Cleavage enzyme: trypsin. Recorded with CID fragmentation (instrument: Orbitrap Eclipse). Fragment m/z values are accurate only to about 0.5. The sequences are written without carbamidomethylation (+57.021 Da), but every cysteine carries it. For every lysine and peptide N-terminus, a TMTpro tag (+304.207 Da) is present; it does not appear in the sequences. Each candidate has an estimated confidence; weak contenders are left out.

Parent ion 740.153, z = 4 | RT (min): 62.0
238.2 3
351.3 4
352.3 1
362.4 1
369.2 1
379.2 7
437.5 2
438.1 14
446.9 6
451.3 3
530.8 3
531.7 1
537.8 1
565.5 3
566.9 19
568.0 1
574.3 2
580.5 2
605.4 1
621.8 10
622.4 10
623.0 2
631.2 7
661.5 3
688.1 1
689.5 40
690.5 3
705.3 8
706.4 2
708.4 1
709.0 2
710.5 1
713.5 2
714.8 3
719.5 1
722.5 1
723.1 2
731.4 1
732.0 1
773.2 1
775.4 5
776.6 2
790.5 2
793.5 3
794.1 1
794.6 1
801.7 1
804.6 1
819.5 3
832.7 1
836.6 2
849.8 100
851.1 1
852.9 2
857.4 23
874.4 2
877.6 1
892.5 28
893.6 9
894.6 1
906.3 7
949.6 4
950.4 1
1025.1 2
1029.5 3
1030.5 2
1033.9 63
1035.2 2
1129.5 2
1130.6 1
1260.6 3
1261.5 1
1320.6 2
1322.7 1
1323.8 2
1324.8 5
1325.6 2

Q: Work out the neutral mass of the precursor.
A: First m/z − 1.00728, then × 4: 2956.583 Da.

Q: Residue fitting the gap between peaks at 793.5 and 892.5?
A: The observed gap, 99.0, agrees with the residue mass of valine (V), 99.1.

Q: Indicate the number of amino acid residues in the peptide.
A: It contains 21 residues.

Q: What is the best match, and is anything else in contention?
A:
1) GEGGTSVPASLPGGSKEEEEK [0.99]

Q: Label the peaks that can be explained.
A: 849.8 (y10 2+); 1033.9 (y14 2+); 689.5 (y14 3+); 892.5 (b7); 566.9 (y10 3+); 621.8 (b11-H2O 2+); 893.6 (b7 M+1); 631.2 (b11 2+); 906.3 (y11 2+); 775.4 (b6-H2O); 451.3 (y1); 793.5 (b6); 1260.6 (b11); 565.5 (b10-H2O 2+); 776.6 (b6-H2O M+1); 1261.5 (b11 M+1)

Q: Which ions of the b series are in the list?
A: b6, b7 and b11.

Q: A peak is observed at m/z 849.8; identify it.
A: m/z: 849.8 | Ion: y10 2+ | Description: the last 10 residues (PGGSKEEEEK), charge 2+